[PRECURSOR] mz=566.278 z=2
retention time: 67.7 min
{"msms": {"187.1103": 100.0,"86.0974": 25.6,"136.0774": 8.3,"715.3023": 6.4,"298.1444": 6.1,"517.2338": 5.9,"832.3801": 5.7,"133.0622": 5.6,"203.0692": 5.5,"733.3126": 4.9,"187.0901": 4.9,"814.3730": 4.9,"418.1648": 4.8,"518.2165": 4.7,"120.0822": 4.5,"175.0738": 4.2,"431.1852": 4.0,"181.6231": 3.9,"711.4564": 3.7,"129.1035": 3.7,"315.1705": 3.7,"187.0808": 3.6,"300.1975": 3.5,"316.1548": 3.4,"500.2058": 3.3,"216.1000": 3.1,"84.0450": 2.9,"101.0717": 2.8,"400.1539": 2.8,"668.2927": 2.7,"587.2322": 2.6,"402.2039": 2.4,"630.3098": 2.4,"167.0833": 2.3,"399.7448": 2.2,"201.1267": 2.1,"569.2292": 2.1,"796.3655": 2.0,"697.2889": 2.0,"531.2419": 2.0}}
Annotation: {"y2+ +PA": 187.1103, "y3+ +L": 300.1975, "b2+ +DS": 203.0692, "b3+ +I": 316.1548, "b4+ +D": 431.1852, "b5+ +S": 518.2165, "b7+ +SQ": 733.3126, "b8+ +V": 832.3801, "b3-H2O+": 298.1444, "b5-H2O+": 500.2058, "b7-H2O+": 715.3023, "b8-H2O+": 814.3730, "a2+": 175.0738, "internal SI": 201.1267, "internal SQ": 216.1000, "internal SQV": 315.1705, "internal SSQV": 402.2039, "internal DSSQ": 418.1648, "immonium Q-NH3": 84.0450, "immonium L/I": 86.0974, "immonium Q": 101.0717}
Best hit: DSIDSSQVLPA (confident)
Modifications: none; Share of listed intensity explained: 75%; Bonds covered: 7 of 10; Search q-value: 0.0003; Specificity: one end was not made by the enzyme

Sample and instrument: This one is from Arabidopsis thaliana. Experimental condition: genotype: DCS2 overexpression (YFP tag); treatment: immunoprecipitation bait DCS2 (YFP tag). Cleaved with trypsin. Spectra from Orbitrap Fusion, fragmentation method HCD.